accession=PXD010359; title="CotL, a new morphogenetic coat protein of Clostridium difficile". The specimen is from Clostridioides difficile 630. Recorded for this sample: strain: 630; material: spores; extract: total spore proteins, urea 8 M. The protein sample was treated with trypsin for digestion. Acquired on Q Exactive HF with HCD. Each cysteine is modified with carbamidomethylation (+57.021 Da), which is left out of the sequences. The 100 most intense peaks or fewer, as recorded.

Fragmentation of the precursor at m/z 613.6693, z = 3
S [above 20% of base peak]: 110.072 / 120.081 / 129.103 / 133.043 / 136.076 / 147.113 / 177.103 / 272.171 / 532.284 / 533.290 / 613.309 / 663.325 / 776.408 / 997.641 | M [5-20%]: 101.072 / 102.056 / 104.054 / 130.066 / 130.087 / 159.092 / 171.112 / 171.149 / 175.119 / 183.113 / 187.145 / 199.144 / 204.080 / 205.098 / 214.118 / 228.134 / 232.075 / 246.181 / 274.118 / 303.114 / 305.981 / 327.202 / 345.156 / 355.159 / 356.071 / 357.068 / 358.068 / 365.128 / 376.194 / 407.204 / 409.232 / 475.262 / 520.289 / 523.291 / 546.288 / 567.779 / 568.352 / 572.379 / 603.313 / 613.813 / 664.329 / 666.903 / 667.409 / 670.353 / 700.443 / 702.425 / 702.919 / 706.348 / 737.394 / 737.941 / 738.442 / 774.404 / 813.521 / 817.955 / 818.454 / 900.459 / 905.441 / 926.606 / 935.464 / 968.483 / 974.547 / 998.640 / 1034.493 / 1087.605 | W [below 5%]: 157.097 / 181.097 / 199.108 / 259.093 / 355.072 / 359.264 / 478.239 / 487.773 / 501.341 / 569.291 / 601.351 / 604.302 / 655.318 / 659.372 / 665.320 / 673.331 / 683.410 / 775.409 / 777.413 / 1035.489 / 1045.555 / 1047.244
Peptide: GFCAAPTHALIQAAALVK
ID confidence: 99%
Mods: only the fixed ones
Molecular formula: C83H135N23O22S
Monoisotopic mass: 1837.9873 Da
Error: -0.7 ppm
Bonds covered: 13 of 17
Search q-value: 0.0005
Protein match: Glycine reductase complex component C subunit beta (Protein PC beta) (grdC, Q185M4)
Location: 256-273
Assignments:
101.072,immonium Q
110.072,immonium H
120.081,immonium F
129.103,y1-H2O+
130.087,y1-NH3+
133.043,immonium C(cam)
147.113,y1+
177.103,a2+
205.098,b2+
214.118,int(AAA)
246.181,y2+
303.114,int(CAA)
327.202,int(AAAL)
359.264,y3+
365.128,b3+
407.204,int(APTH)
501.341,y5+
520.289,int(PTHAL)
572.379,y6+
666.903,y13++
667.409,y13++ iso1
683.410,y7-NH3+
700.443,y7+
702.425,y14++
737.941,y15++
738.442,y15++ iso1
813.521,y8+
817.955,y16++
818.454,y16++ iso1
926.606,y9+
997.641,y10+
998.640,y10+ iso1